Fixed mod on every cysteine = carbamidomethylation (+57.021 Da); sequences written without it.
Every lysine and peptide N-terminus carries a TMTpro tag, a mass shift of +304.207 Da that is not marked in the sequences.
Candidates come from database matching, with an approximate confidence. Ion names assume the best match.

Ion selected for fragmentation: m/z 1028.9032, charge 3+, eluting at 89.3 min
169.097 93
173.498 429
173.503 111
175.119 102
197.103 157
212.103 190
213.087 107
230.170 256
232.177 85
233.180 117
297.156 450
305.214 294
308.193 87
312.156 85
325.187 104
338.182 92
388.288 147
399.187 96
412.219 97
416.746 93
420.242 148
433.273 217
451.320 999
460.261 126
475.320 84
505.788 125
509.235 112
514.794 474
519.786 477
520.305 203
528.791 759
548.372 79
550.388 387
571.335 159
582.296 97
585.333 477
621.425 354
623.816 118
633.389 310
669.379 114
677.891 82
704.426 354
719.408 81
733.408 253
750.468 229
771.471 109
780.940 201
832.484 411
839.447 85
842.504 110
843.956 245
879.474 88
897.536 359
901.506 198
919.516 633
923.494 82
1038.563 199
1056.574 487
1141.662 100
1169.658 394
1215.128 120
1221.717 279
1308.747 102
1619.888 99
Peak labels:
451.32  y1
550.39  y2
621.43  y3
750.47  y4
897.54  y5
1221.72  y8
1308.75  y9
1619.89  y12
433.27  b1
520.31  b2
633.39  b3
704.43  b4
832.48  b5
919.52  b6
1056.57  b7
528.79  b7^2
1169.66  b8
585.33  b8^2
669.38  b10^2
733.41  b11^2
839.45  b13^2
901.51  b6-H2O
1038.56  b7-H2O
519.79  b7-H2O^2
923.49  b15-H2O^2
1141.66  a8
169.10  int PA
212.10  int PN
213.09  int PD
297.16  int PAQ
312.16  int PDV
325.19  int PNI
338.18  int SHL
399.19  int PDVS
412.22  int SPNI
509.24  int PAQPD
305.21  cleaved tag
Candidate: QSLAQSHLPAQPDVSPNIFEAVK
Match confidence: near certain, 99%
Monoisotopic mass: 3083.6901 Da | Matched intensity: 72% | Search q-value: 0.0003 | Organism: Rattus norvegicus | Neutral mass: 3083.688 Da | Stretches of unproven order: P9-A10, P12-D13, P16-I18

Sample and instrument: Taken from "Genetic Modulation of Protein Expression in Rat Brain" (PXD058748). The sample is from Rattus norvegicus. Conditions of this sample: material: whole brain. The protease used was trypsin. Acquired on Orbitrap Fusion with HCD.